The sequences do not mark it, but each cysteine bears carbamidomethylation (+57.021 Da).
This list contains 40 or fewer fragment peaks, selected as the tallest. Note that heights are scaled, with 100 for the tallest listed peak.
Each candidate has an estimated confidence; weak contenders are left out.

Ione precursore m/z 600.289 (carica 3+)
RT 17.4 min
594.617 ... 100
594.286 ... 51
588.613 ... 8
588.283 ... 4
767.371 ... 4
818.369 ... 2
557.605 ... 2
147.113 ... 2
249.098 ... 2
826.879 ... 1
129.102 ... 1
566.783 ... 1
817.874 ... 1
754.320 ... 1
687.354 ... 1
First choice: QHCQIAEEYHEVKK [probable]
PTMs: only the fixed ones; Molecular formula: C77H119N23O25S; Monoisotopic mass: 1797.8468 Da; Bond coverage: 5 of 13; Measured neutral mass: 1797.845 Da; Stretches of unproven order: Q4-I5, A6-K13
Explained peaks:
594.617 p-NH3(3+)
594.286 p-H2O(3+)
767.371 y12(2+)
818.369 b13-NH3(2+)
557.605 y13(3+)
147.113 y1
249.098 b2-NH3
826.879 b13(2+)
129.102 y1-H2O
566.783 y9(2+)
817.874 b13-H2O(2+)
754.320 b12-NH3(2+)
687.354 y11(2+)

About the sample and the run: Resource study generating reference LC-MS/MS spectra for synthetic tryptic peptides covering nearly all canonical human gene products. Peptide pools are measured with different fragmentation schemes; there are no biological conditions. The data were collected using HCD fragmentation. Sample: chemically synthesised peptides.